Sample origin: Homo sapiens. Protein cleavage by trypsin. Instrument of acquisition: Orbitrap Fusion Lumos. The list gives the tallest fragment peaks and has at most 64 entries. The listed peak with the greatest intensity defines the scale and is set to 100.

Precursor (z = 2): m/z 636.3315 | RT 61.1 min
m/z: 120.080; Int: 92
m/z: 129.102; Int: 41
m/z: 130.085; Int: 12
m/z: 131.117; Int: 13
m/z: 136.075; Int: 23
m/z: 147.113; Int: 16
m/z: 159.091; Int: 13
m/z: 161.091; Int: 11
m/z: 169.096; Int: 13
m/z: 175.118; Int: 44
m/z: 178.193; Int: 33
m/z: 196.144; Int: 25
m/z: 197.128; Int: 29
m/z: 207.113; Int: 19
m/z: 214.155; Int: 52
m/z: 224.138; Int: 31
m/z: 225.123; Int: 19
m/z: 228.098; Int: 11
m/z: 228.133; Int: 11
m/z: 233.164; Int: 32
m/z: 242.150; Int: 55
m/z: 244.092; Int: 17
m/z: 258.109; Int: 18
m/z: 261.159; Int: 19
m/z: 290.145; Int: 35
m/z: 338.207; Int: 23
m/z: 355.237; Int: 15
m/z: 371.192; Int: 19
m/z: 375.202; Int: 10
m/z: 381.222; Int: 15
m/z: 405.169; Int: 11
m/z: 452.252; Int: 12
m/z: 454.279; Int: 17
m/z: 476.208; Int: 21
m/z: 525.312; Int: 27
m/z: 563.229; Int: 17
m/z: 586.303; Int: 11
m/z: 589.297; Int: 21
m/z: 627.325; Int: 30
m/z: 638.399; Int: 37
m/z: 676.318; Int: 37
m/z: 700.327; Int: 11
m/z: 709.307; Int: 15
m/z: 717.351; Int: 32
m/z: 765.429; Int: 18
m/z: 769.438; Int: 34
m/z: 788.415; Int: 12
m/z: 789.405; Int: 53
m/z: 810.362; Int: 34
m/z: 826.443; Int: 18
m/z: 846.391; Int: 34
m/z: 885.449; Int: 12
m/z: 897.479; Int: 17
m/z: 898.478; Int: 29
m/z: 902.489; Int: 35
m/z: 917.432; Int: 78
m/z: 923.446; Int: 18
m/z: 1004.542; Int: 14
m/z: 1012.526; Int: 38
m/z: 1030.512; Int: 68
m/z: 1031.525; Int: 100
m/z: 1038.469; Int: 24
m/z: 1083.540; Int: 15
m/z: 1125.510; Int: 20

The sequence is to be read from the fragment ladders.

Charge 2+ and m/z 636.3315 put the neutral mass of the precursor at 1270.648 Da.

y ions: C-terminus first, starting mass water plus a proton (19.018):
y1 175.118: +156.100 = R
y2 290.145: +115.027 = D
y3 405.169: +115.024 = D
y4 476.208: +71.039 = A
y5 589.297: +113.089 = L/I
y6 717.351: +128.054 = Q
y7 846.391: +129.040 = E
y8 917.432: +71.041 = A
y9 1030.512: +113.080 = L/I
From the end of the y ladder to the whole peptide (MH+): 241.14 = a gap that fits L/I + Q (order open)

b series read N-terminus first; origin at a proton (1.007):
b2 242.150: +241.143 = a gap that fits L/I + Q (order open)
b3 355.237: +113.087 = L/I

Combined: {241.143}LAEQLADDR. These steps give only the mass of each gap. L stands for leucine or isoleucine, which have the same mass.

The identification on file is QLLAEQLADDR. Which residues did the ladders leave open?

Gap 241.143 -> QL (241.143)
Whole peptide: calculated 1270.652 Da, measured 1270.648.

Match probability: 99%
Identified fragments: {"y8+": 917.432, "y9+": 1030.512, "b2+": 242.150, "a2+": 214.155, "y1+": 175.118, "y2+": 290.145, "y7+": 846.391, "y6+": 717.351, "b2-H2O+": 224.138, "parent-H2O++": 627.325, "b3-NH3+": 338.207, "y5+": 589.297, "y4+": 476.208, "b2-NH3+": 225.123, "EQL internal": 371.192, "b3+": 355.237, "y6-NH3+": 700.327, "y3+": 405.169}
Another precursor seems to contribute: STGEAFVQFASK, 2+, precursor 636.31. Ions: y1+ 147.113, y4+ 452.252, y7+ 826.443, y8+ 897.479, y10+ 1083.540